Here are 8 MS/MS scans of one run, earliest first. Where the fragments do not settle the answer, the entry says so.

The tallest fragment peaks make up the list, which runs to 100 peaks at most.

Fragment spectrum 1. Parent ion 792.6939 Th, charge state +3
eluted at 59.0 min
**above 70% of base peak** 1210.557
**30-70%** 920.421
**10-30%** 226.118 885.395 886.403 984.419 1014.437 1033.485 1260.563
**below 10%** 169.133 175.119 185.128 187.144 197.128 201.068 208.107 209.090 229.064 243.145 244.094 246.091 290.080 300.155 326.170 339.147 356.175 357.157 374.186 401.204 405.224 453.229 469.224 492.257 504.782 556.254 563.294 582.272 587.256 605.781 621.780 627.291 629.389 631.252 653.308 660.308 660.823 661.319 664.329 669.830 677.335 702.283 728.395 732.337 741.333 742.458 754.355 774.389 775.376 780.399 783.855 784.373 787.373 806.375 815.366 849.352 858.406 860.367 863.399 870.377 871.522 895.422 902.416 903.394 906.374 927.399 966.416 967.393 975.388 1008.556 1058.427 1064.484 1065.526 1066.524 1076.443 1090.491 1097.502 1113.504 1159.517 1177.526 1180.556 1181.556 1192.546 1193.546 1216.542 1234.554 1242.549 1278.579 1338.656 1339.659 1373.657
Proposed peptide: ALDTYNHAFGSTIGGENASFM(+15.99)R isolated at M+1
Match probability: 0.99
Cleavages seen: 16 of 21 | Protein match: Uncharacterized protein (PBR_1730, D8DW09) | Observed mass: 2375.060 Da (M+1 peak) | Residues whose order the peaks leave open: A1-L2, Y5-H7, F9-G10, F20-M21
Peak identities:
| m/z | ion |
|---|---|
| 175.119 | y1 |
| 469.224 | y3 |
| 556.254 | y4 |
| 627.291 | y5 |
| 741.333 | y6 |
| 870.377 | y7 |
| 927.399 | y8 |
| 984.419 | y9 |
| 1097.502 | y10 |
| 185.128 | b2 |
| 300.155 | b3 |
| 401.204 | b4 |
| 815.366 | b7 |
| 886.403 | b8 |
| 1090.491 | b10 |
| 1177.526 | b11 |
| 1278.579 | b12 |
| 405.224 | y3-CH4SO |
| 492.257 | y4-CH4SO |
| 563.294 | y5-CH4SO |
| 677.335 | y6-CH4SO |
| 806.375 | y7-CH4SO |
| 863.399 | y8-CH4SO |
| 920.421 | y9-CH4SO |
| 966.416 | y9-H2O |
| 967.393 | y9-NH3 |
| 1159.517 | b11-H2O |
| 1260.563 | b12-H2O |
| 1373.657 | b13-H2O |
| 787.373 | a7 |
| 858.406 | a8 |
| 244.094 | internal GGE |

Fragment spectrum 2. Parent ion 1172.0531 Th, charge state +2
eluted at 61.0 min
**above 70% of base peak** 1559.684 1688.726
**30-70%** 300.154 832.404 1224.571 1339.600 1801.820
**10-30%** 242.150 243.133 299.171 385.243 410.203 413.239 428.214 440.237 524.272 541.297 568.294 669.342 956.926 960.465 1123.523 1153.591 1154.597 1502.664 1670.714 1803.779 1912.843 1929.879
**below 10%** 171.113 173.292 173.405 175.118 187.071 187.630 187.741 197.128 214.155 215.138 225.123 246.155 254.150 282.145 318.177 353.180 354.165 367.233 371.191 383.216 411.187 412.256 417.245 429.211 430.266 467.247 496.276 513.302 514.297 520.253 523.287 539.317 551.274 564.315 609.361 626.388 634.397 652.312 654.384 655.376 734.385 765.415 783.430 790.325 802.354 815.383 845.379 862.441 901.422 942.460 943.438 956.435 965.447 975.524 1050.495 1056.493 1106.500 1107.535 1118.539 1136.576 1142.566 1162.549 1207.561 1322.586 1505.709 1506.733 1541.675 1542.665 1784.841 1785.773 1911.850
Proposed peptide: LEGIQIEGYDTYQYTQGHAR isolated at M+1
Match probability: 0.99
Cleavages seen: 18 of 19 | Protein match: TonB-dependent receptor (PBR_1563, D8DTX7) | Observed mass: 2342.092 Da (M+1 peak) | Residues whose order the peaks leave open: L1-E2
Peak identities:
| m/z | ion |
|---|---|
| 175.118 | y1 |
| 246.155 | y2 |
| 383.216 | y3 |
| 440.237 | y4 |
| 568.294 | y5 |
| 669.342 | y6 |
| 832.404 | y7 |
| 960.465 | y8 |
| 1123.523 | y9 |
| 1224.571 | y10 |
| 1339.600 | y11 |
| 1502.664 | y12 |
| 1559.684 | y13 |
| 1688.726 | y14 |
| 1801.820 | y15 |
| 901.422 | y15²⁺ |
| 1929.879 | y16 |
| 965.447 | y16²⁺ |
| 1050.495 | y18²⁺ |
| 243.133 | b2 |
| 300.154 | b3 |
| 413.239 | b4 |
| 541.297 | b5 |
| 654.384 | b6 |
| 783.430 | b7 |
| 1118.539 | b10 |
| 551.274 | y5-NH3 |
| 652.312 | y6-NH3 |
| 815.383 | y7-NH3 |
| 942.460 | y8-H2O |
| 943.438 | y8-NH3 |
| 1106.500 | y9-NH3 |
| 1207.561 | y10-NH3 |
| 1322.586 | y11-NH3 |
| 1541.675 | y13-H2O |
| 1542.665 | y13-NH3 |
| 1670.714 | y14-H2O |
| 1911.850 | y16-H2O |
| 1912.843 | y16-NH3 |
| 956.435 | y16-H2O²⁺ |
| 956.926 | y16-NH3²⁺ |
| 225.123 | b2-H2O |
| 282.145 | b3-H2O |
| 523.287 | b5-H2O |
| 524.272 | b5-NH3 |
| 765.415 | b7-H2O |
| 215.138 | a2 |
| 385.243 | a4 |
| 513.302 | a5 |
| 626.388 | a6 |
| 1162.549 | precursor-H2O²⁺ |
| 171.113 | internal GI |
| 187.071 | internal EG |
| 214.155 | internal IQ-CO |
| 242.150 | internal IQ |
| 299.171 | internal GIQ |
| 353.180 | internal QIE-H2O |
| 371.191 | internal QIE |
| 412.256 | internal GIQI |
| 428.214 | internal EGIQ |

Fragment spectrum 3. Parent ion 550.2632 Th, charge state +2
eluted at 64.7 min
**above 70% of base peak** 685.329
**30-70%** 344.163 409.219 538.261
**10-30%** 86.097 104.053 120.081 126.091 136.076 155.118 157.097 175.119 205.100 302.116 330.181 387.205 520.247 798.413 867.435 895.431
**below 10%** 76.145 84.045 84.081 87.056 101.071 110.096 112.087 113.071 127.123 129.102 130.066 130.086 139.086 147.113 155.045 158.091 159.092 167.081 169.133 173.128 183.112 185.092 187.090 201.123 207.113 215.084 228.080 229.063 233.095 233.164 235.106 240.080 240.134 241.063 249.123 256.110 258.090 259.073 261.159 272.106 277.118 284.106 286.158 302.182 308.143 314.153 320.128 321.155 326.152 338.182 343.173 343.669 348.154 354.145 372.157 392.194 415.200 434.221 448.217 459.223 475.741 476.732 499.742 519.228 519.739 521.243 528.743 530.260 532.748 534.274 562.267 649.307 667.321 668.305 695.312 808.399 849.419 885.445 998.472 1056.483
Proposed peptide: TMS(-18.01)LFEAYR
Match probability: 0.90
Precursor mass error: -4.5 ppm | Cleavages seen: 8 of 8 | Protein match: Putative lipoprotein (PBR_1964, D8DWD4) | Observed mass: 1098.512 Da | Residues whose order the peaks leave open: none
Peak identities:
| m/z | ion |
|---|---|
| 175.119 | y1 |
| 338.182 | y2 |
| 409.219 | y3 |
| 538.261 | y4 |
| 685.329 | y5 |
| 798.413 | y6 |
| 867.435 | y7 |
| 434.221 | y7²⁺ |
| 998.472 | y8 |
| 499.742 | y8²⁺ |
| 233.095 | b2 |
| 302.116 | b3 |
| 415.200 | b4 |
| 562.267 | b5 |
| 158.091 | y1-NH3 |
| 321.155 | y2-NH3 |
| 392.194 | y3-NH3 |
| 520.247 | y4-H2O |
| 667.321 | y5-H2O |
| 668.305 | y5-NH3 |
| 849.419 | y7-H2O |
| 215.084 | b2-H2O |
| 284.106 | b3-H2O |
| 205.100 | a2 |
| 387.205 | a4 |
| 534.274 | a5 |
| 155.118 | internal S(-18.01)L-CO |
| 183.112 | internal S(-18.01)L |
| 207.113 | internal AY-CO |
| 233.164 | internal LF-CO |
| 235.106 | internal AY |
| 249.123 | internal FE-CO |
| 261.159 | internal LF |
| 277.118 | internal FE |
| 314.153 | internal MS(-18.01)L |
| 330.181 | internal S(-18.01)LF |
| 348.154 | internal FEA |
| 459.223 | internal S(-18.01)LFE |
| 84.045 | E-H2O immonium |
| 86.097 | L/I immonium |
| 104.053 | M immonium |
| 112.087 | R-NH3 immonium |
| 120.081 | F immonium |
| 136.076 | Y immonium |

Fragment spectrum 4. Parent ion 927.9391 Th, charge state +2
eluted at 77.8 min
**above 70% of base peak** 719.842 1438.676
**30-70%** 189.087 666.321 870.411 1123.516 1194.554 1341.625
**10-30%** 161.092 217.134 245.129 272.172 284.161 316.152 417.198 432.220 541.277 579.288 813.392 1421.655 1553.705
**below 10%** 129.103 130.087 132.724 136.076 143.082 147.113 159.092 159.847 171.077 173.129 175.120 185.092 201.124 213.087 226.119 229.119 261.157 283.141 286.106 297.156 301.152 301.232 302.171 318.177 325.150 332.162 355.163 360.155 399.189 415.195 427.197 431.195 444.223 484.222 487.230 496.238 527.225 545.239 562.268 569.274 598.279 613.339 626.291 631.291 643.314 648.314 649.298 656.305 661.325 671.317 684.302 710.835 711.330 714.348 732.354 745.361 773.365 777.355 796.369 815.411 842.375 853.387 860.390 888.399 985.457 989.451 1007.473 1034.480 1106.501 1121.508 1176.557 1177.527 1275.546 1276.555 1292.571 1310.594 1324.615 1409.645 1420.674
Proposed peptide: TSLDPFAN(-17.03)GVGFSFNGNK
Match probability: 0.55
Alternatives: anything else [0.45]
Observed mass: 1853.864 Da
Peak identities:
| m/z | ion |
|---|---|
| 147.113 | y1 |
| 261.157 | y2 |
| 318.177 | y3 |
| 432.220 | y4 |
| 579.288 | y5 |
| 666.321 | y6 |
| 813.392 | y7 |
| 870.411 | y8 |
| 1123.516 | y11 |
| 562.268 | y11²⁺ |
| 1194.554 | y12 |
| 1341.625 | y13 |
| 671.317 | y13²⁺ |
| 1438.676 | y14 |
| 719.842 | y14²⁺ |
| 1553.705 | y15 |
| 777.355 | y15²⁺ |
| 189.087 | b2 |
| 302.171 | b3 |
| 417.198 | b4 |
| 661.325 | b6 |
| 732.354 | b7 |
| 985.457 | b10 |
| 129.103 | y1-H2O |
| 130.087 | y1-NH3 |
| 301.152 | y3-NH3 |
| 415.195 | y4-NH3 |
| 648.314 | y6-H2O |
| 649.298 | y6-NH3 |
| 796.369 | y7-NH3 |
| 853.387 | y8-NH3 |
| 1106.501 | y11-NH3 |
| 1177.527 | y12-NH3 |
| 1420.674 | y14-H2O |
| 1421.655 | y14-NH3 |
| 710.835 | y14-H2O²⁺ |
| 711.330 | y14-NH3²⁺ |
| 171.077 | b2-H2O |
| 284.161 | b3-H2O |
| 399.189 | b4-H2O |
| 496.238 | b5-H2O |
| 643.314 | b6-H2O |
| 714.348 | b7-H2O |
| 161.092 | a2 |
| 173.129 | internal SL-CO |
| 185.092 | internal DP-CO |
| 201.124 | internal SL |
| 213.087 | internal DP |
| 217.134 | internal PF-CO |
| 229.119 | internal LD |
| 245.129 | internal PF |
| 316.152 | internal SLD |
| 325.150 | internal AN(-17.03)GV |
| 360.155 | internal DPF |
| 431.195 | internal DPFA |
| 569.274 | internal PFAN(-17.03)GV |

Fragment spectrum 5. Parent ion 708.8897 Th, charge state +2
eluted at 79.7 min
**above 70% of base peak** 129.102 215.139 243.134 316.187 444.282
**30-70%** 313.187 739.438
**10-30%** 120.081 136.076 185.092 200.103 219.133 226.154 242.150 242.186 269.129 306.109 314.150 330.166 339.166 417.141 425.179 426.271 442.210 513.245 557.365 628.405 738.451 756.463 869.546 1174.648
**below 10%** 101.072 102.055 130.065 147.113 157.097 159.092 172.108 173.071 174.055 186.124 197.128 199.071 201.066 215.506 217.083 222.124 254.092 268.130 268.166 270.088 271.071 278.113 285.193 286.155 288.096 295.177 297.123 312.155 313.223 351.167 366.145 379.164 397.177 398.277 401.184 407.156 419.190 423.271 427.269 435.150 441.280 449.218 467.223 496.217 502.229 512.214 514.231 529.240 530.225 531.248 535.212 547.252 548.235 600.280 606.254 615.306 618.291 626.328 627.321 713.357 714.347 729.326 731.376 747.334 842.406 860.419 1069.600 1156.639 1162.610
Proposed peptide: IESW(+31.99)LQAIKPSL
Match probability: 0.90
Precursor mass error: -0.8 ppm | Cleavages seen: 9 of 11 | Protein match: Flavodoxin (PBR_2474, D8DZB4) | Observed mass: 1415.765 Da | Residues whose order the peaks leave open: I1-E2, S11-L12
Peak identities:
| m/z | ion |
|---|---|
| 219.133 | y2 |
| 316.187 | y3 |
| 444.282 | y4 |
| 557.365 | y5 |
| 628.405 | y6 |
| 756.463 | y7 |
| 869.546 | y8 |
| 1174.648 | y10 |
| 243.134 | b2 |
| 330.166 | b3 |
| 548.235 | b4 |
| 860.419 | b7 |
| 426.271 | y4-H2O |
| 738.451 | y7-H2O |
| 739.438 | y7-NH3 |
| 1069.600 | y9-H2O |
| 1156.639 | y10-H2O |
| 312.155 | b3-H2O |
| 530.225 | b4-H2O |
| 842.406 | b7-H2O |
| 215.139 | a2 |
| 157.097 | internal PS-CO |
| 172.108 | internal QA-CO |
| 185.092 | internal PS |
| 199.071 | internal ES-H2O |
| 200.103 | internal QA |
| 217.083 | internal ES |
| 226.154 | internal KP |
| 242.150 | internal LQ |
| 242.186 | internal IK |
| 278.113 | internal SW(+31.99)-CO |
| 288.096 | internal SW(+31.99)-H2O |
| 306.109 | internal SW(+31.99) |
| 313.187 | internal LQA |
| 313.223 | internal AIK |
| 401.184 | internal SW(+31.99)L-H2O |
| 417.141 | internal ESW(+31.99)-H2O |
| 419.190 | internal SW(+31.99)L |
| 435.150 | internal ESW(+31.99) |
| 441.280 | internal QAIK |
| 547.252 | internal SW(+31.99)LQ |
| 101.072 | Q immonium |
| 102.055 | E immonium |
| 159.092 | W immonium |

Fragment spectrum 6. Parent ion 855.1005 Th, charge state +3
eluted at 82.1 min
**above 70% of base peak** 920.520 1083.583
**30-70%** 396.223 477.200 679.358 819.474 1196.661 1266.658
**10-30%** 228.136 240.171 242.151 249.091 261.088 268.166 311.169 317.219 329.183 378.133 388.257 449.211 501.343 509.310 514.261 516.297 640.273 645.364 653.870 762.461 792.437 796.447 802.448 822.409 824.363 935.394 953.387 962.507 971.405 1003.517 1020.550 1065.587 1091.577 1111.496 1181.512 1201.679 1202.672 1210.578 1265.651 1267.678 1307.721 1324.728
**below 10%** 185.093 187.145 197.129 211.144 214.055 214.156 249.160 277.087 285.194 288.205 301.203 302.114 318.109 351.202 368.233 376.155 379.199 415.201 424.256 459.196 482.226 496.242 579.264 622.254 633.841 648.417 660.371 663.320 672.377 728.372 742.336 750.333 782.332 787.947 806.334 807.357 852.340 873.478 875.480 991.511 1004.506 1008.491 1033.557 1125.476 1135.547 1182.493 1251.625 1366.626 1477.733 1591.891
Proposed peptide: TM(+15.99)EVYTTEPGLQLYTGNFLAGIK isolated at M+1
Match probability: 0.99
Cleavages seen: 16 of 22 | Protein match: Aldose 1-epimerase (PBR_2556, D8DYR1) | Observed mass: 2562.280 Da (M+1 peak) | Residues whose order the peaks leave open: T1-M2, T6-E8, P9-G10, G21-K23
Peak identities:
| m/z | ion |
|---|---|
| 317.219 | y3 |
| 388.257 | y4 |
| 501.343 | y5 |
| 648.417 | y6 |
| 762.461 | y7 |
| 819.474 | y8 |
| 920.520 | y9 |
| 1083.583 | y10 |
| 1196.661 | y11 |
| 1324.728 | y12 |
| 1591.891 | y15 |
| 796.447 | y15²⁺ |
| 249.091 | b2 |
| 378.133 | b3 |
| 477.200 | b4 |
| 640.273 | b5 |
| 971.405 | b8 |
| 1125.476 | b10 |
| 1366.626 | b12 |
| 802.448 | y8-NH3 |
| 1065.587 | y10-H2O |
| 1307.721 | y12-NH3 |
| 653.870 | y12-H2O²⁺ |
| 787.947 | y15-NH3²⁺ |
| 185.093 | b2-CH4SO |
| 459.196 | b4-H2O |
| 622.254 | b5-H2O |
| 824.363 | b7-H2O |
| 953.387 | b8-H2O |
| 449.211 | a4 |
| 214.156 | internal LQ-CO |
| 242.151 | internal LQ |
| 268.166 | internal PGL |
| 277.087 | internal M(+15.99)E |
| 376.155 | internal M(+15.99)EV |
| 396.223 | internal PGLQ |
| 509.310 | internal PGLQL |
| 672.377 | internal PGLQLY |

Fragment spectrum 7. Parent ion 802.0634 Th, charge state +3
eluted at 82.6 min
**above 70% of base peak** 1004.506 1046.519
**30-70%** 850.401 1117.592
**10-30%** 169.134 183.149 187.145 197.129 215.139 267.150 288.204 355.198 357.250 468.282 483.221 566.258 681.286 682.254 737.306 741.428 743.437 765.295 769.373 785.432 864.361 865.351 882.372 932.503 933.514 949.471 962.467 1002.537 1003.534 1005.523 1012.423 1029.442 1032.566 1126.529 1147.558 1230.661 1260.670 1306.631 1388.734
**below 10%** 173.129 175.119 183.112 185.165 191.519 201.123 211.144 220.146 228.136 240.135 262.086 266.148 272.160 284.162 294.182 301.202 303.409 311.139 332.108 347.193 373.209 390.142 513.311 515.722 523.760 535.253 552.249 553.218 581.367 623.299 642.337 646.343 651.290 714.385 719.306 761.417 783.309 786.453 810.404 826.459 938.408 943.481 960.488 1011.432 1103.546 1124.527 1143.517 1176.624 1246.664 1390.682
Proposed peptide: M(+15.99)NQYETVFILTPVLSDEQMK isolated at M+2
Match probability: 0.99
Cleavages seen: 14 of 19 | Protein match: Small ribosomal subunit protein bS6 (rpsF, D8DYP1) | Observed mass: 2403.168 Da (M+2 peak) | Residues whose order the peaks leave open: M1-N2, S15-D16, E17-K20
Peak identities:
| m/z | ion |
|---|---|
| 535.253 | y4 |
| 737.306 | y6 |
| 850.401 | y7 |
| 949.471 | y8 |
| 1046.519 | y9 |
| 523.760 | y9²⁺ |
| 1147.558 | y10 |
| 1260.670 | y11 |
| 262.086 | b2 |
| 390.142 | b3 |
| 553.218 | b4 |
| 682.254 | b5 |
| 783.309 | b6 |
| 882.372 | b7 |
| 1029.442 | b8 |
| 719.306 | y6-H2O |
| 765.295 | b6-H2O |
| 864.361 | b7-H2O |
| 865.351 | b7-NH3 |
| 1011.432 | b8-H2O |
| 1012.423 | b8-NH3 |
| 1124.527 | b9-H2O |
| 332.108 | internal SDE |

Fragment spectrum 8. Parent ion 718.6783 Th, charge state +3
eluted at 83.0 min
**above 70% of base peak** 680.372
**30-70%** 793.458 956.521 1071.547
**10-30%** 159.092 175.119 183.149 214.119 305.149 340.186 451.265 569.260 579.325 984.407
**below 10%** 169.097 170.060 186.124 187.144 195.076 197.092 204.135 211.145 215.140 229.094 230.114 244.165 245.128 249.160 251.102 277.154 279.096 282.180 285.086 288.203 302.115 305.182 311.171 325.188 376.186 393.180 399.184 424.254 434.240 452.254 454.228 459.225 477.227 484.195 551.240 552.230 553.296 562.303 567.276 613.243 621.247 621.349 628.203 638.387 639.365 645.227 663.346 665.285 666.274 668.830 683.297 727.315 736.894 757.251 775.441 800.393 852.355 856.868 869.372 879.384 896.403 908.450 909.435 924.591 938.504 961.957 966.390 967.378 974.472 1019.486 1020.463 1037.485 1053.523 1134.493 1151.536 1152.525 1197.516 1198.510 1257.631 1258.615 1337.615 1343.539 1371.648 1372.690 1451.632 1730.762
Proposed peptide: VNPLENDNWDYLTQYIR isolated at M+1
Match probability: 0.80
Alternatives: VNPLEN(+0.98)DNWDYLTQYIR [0.10]; VNPLENDN(+0.98)WDYLTQYIR [0.05]
A deamidated peptide is hard to tell from a heavier isotope of the unmodified one.
Protein match: Arabinogalactan endo-beta-1,4-galactanase (PBR_0327, D8DXX8) | Observed mass: 2153.013 Da (M+1 peak)
Peak identities for the leading candidate:
| m/z | ion |
|---|---|
| 175.119 | y1 |
| 288.203 | y2 |
| 451.265 | y3 |
| 579.325 | y4 |
| 680.372 | y5 |
| 793.458 | y6 |
| 956.521 | y7 |
| 1071.547 | y8 |
| 1257.631 | y9 |
| 214.119 | b2 |
| 311.171 | b3 |
| 424.254 | b4 |
| 553.296 | b5 |
| 896.403 | b8 |
| 1197.516 | b10 |
| 434.240 | y3-NH3 |
| 562.303 | y4-NH3 |
| 663.346 | y5-NH3 |
| 775.441 | y6-H2O |
| 938.504 | y7-H2O |
| 1053.523 | y8-H2O |
| 961.957 | y15-NH3²⁺ |
| 197.092 | b2-NH3 |
| 879.384 | b8-NH3 |
| 1343.539 | b11-NH3 |
| 186.124 | a2 |
| 183.149 | internal PL-CO |
| 187.144 | internal LT-CO |
| 211.145 | internal PL |
| 215.140 | internal LT |
| 230.114 | internal TQ |
| 249.160 | internal YL-CO |
| 251.102 | internal DY-CO |
| 277.154 | internal YL |
| 279.096 | internal DY |
| 302.115 | internal WD |
| 325.188 | internal NPL |
| 340.186 | internal PLE |
| 454.228 | internal NPLE |
| 569.260 | internal PLEND |
| 683.297 | internal PLENDN |
| 159.092 | W immonium |
| 1198.510 | b10 iso1 |

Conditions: Species of origin: Segatella baroniae B14. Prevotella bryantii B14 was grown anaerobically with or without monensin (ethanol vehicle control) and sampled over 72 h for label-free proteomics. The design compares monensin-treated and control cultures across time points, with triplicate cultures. Recorded for this sample: strain: B14; material: cells; medium: M2-B. The peptides come from proteins digested with trypsin. Mass spectrometer Q Exactive HF, fragmentation HCD.